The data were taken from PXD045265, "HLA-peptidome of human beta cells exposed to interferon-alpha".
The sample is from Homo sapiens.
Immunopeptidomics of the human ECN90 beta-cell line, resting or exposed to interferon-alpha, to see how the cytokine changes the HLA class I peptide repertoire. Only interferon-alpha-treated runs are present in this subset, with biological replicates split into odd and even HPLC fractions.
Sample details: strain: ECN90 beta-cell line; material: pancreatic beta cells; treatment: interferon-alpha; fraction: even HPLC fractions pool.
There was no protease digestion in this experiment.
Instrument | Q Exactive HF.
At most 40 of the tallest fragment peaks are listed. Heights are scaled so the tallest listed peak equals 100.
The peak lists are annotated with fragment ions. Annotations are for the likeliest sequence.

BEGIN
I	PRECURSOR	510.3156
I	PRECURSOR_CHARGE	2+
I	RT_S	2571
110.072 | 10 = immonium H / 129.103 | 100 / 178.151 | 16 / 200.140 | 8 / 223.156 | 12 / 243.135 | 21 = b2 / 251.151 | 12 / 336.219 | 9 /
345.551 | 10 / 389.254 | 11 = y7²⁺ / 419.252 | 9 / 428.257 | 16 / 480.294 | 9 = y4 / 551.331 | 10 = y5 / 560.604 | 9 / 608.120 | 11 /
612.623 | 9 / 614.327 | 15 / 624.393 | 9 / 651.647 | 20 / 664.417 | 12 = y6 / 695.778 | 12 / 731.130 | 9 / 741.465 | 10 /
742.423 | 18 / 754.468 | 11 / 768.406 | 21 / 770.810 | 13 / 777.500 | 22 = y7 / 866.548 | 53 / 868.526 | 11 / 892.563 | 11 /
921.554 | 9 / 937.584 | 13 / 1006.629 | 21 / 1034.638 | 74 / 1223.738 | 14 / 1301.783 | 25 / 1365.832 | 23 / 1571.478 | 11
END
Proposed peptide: IEIIAPHKV (90%)
Formula: C48H82N12O12; Theoretical neutral mass: 1018.6175 Da; Error: -0.9 ppm; Cleavages seen: 4 of 8; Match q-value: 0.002; Taxon: Homo sapiens; Precursor neutral mass: 1018.617 Da